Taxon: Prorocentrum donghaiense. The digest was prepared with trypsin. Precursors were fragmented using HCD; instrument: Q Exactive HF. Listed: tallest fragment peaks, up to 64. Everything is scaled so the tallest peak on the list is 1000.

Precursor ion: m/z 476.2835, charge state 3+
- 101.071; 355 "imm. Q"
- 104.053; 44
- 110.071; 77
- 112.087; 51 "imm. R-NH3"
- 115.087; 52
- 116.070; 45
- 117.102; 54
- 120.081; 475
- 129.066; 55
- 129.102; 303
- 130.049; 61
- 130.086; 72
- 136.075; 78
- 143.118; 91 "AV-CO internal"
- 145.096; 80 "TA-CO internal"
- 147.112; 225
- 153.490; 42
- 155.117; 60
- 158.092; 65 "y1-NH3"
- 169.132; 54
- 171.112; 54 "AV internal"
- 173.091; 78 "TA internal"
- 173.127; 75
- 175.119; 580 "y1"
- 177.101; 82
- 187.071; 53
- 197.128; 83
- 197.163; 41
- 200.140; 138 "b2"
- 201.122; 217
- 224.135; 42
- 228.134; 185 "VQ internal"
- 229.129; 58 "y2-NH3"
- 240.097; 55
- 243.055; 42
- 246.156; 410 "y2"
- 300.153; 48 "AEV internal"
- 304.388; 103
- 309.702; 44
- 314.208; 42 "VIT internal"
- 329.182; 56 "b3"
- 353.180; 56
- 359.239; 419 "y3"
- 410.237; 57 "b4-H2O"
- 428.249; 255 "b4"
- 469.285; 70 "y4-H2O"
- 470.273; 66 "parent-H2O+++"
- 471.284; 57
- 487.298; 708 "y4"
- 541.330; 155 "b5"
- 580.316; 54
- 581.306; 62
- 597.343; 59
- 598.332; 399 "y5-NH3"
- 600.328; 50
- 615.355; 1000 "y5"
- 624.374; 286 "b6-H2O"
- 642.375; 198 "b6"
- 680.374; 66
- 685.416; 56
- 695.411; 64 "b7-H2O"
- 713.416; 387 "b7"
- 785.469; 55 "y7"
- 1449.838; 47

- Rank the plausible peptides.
  KAEVITAVQQLAR (prob. 99%)